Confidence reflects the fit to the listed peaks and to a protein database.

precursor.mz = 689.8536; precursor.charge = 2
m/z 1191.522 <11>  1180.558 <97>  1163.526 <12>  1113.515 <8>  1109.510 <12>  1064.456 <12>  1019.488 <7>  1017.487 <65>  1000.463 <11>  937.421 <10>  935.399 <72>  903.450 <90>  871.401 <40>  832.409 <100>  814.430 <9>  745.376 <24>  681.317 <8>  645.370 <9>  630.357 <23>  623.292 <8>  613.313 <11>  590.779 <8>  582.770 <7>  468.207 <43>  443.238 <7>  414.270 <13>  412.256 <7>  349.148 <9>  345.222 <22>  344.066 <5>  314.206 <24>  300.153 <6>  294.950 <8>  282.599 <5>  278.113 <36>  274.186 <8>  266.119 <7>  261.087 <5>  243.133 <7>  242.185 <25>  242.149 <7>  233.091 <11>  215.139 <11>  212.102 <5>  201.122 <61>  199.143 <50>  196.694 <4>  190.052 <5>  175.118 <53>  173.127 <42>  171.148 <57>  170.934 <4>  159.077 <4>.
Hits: {"VVYNASN[+0.9840]NELVR": "95%"}
Chemical formula: C59H95N17O21 | Intensity explained: 55% | Bond coverage: 8 of 11 | Protein: Small ribosomal subunit protein eS8 (RPS8, P62241) | Precursor neutral mass: 1377.693 Da | Residues the ladder does not order: N8-L10
Peak annotations:
159.077,AS internal
171.148,a2
175.118,y1
199.143,b2
215.139,EL-CO internal
243.133,EL internal
274.186,y2
278.113,YN internal
349.148,YNA internal
590.779,y10++
630.357,y5
745.376,y6
832.409,y7
903.450,y8
1000.463,y9-NH3
1017.487,y9
1163.526,y10-NH3
1180.558,y10

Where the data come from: The sample was obtained from Homo sapiens. Sample conditions: run type: fraction series; strain: Jurkat; material: cell lysate; extract: ubiquitinated peptides (COFRADIC enrichment); method: Q Exactive. Method used for fragmentation: HCD.